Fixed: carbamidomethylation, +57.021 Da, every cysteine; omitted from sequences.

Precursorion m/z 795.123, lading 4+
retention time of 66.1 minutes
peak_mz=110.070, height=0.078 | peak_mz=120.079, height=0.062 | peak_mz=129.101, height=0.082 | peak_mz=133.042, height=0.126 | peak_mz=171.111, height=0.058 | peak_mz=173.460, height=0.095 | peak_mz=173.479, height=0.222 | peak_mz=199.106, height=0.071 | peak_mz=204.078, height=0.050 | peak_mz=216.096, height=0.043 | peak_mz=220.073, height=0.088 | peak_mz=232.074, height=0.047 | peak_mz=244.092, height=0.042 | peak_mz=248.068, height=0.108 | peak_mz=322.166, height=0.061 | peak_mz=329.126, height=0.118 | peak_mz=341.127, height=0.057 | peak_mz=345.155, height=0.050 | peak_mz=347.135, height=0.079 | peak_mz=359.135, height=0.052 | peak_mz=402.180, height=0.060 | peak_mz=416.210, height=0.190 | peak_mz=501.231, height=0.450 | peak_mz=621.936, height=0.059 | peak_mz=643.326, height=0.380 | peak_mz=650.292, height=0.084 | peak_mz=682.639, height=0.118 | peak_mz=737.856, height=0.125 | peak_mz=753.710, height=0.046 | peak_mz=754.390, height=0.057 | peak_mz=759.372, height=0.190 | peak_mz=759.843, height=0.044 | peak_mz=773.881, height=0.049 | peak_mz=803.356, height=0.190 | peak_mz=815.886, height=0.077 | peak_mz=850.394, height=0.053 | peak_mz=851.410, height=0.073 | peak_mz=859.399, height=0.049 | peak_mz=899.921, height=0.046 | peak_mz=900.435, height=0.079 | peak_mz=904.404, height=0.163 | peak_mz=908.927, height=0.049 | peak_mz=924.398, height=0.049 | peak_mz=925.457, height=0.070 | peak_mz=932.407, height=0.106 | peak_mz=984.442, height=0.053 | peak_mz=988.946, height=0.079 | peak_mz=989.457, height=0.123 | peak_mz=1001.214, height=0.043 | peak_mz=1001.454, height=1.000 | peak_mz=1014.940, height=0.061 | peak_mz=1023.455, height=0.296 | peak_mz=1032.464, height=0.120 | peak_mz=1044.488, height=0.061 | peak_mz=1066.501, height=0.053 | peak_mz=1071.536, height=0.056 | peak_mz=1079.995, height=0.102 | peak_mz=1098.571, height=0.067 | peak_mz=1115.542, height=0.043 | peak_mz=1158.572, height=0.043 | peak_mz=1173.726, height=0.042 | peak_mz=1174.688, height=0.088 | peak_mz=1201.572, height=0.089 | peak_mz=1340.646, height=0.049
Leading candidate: CSVCEAPSHAIAIHSQDLSIPTCPQGWR
Probability: 90%
PTMs: only the fixed ones | Calculated monoisotopic mass: 3176.4590 Da | Explained intensity: 59% | Backbone bonds with an ion: 9 of 27 | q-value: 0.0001 | Protein match: Collagen alpha-6(IV) chain-like isoform X1 (ROHU_004516, A0A498NL83) | Protein positions: 1535-1562 | Measured neutral mass: 3176.463 Da | Order taken from the database: C1-S2, C4-D17, P24-R28
Labelled peaks: [(110.07, "Imm-H"), (133.04, "a1+"), (171.11, "int PT-CO"), (199.11, "int PT"), (216.10, "int SQ"), (220.07, "a2+"), (244.09, "int QD"), (248.07, "b2+"), (322.17, "y5++"), (329.13, "b3-H2O+"), (341.13, "int PTC-H2O"), (347.14, "b3+"), (359.14, "int PTC"), (402.18, "y6++"), (501.23, "y8++"), (621.94, "b17+++"), (643.33, "y5+"), (803.36, "y6+"), (904.40, "y7+"), (932.41, "b17++"), (988.95, "b18++"), (1001.45, "y8+"), (1023.46, "b19-H2O++"), (1032.46, "b19++"), (1080.00, "b20-H2O++"), (1201.57, "y10+")]

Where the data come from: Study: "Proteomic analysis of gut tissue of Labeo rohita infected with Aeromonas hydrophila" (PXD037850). Species of origin: Labeo rohita. The sample: material: intestine tissue; treatment: vehicle (PBS injection); time: 48 hours post infection. Proteins were subjected to digestion with trypsin. Instrument and fragmentation method: Orbitrap Fusion, HCD.